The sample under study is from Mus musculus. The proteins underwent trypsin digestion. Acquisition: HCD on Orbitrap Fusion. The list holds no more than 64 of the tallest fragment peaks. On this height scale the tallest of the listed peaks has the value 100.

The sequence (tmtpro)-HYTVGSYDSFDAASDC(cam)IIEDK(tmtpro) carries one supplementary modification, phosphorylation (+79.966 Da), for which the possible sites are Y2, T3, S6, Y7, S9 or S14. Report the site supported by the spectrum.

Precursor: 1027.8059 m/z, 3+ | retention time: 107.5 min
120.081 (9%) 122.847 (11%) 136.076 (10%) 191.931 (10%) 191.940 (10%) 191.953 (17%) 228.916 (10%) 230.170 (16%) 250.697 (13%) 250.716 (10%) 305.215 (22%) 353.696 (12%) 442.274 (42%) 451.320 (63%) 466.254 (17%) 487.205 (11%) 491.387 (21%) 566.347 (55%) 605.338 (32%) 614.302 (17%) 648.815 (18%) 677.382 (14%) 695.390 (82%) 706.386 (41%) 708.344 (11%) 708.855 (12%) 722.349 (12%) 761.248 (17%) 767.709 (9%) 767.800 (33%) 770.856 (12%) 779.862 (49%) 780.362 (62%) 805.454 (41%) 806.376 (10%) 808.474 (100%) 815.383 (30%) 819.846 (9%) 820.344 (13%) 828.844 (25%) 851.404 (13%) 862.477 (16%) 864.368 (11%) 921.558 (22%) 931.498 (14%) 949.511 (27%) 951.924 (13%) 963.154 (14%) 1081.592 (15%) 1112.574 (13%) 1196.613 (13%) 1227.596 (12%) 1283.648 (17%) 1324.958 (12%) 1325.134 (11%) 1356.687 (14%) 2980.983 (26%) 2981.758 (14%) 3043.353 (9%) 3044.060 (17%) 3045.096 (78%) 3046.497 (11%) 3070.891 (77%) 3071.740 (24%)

The modification is located at S9, i.e. (tmtpro)-HYTVGSYDS(ph)FDAASDC(cam)IIEDK(tmtpro). ion(s): b8 2+ at 614.302, b7 at 1112.574 and b8 at 1227.596 | fits: S9 | does not fit: Y7. Agreement with b8 2+ at 614.302, b6 at 949.511 and b7 at 1112.574 is found for S9 but not for S6. The assignment to S9 agrees with b11 2+ at 828.844, b12 2+ at 864.368 and y8 at 1283.648, while the assignment to S14 does not.

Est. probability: 0.99
Identified fragments: [(451.320, "y1 +K(tmtpro)"), (566.347, "y2 +D"), (695.390, "y3 +E"), (808.474, "y4 +I"), (921.558, "y5 +I"), (1081.592, "y6 +C(cam)"), (1196.613, "y7 +D"), (1283.648, "y8 +S"), (442.274, "b1 +(tmtpro)-H"), (605.338, "b2 +Y"), (706.386, "b3 +T"), (353.696, "b3 2+"), (805.454, "b4 +V"), (862.477, "b5 +G"), (949.511, "b6 +S"), (1112.574, "b7 +Y"), (1227.596, "b8 +D"), (614.302, "b8 2+"), (828.844, "b11 2+ +S(ph)FD"), (864.368, "b12 2+ +A"), (677.382, "y3-H2O"), (931.498, "b6-H2O"), (466.254, "b6-H2O 2+"), (648.815, "b9-H3PO4 2+"), (722.349, "b10-H3PO4 2+"), (779.862, "b11-H3PO4 2+"), (819.846, "b11-H2O 2+"), (815.383, "b12-H3PO4 2+"), (951.924, "b15-H3PO4 2+"), (120.081, "imm F"), (136.076, "imm Y"), (305.215, "tag ion"), (780.362, "b11-H3PO4 2+ isotope"), (820.344, "b11-H2O 2+ isotope")]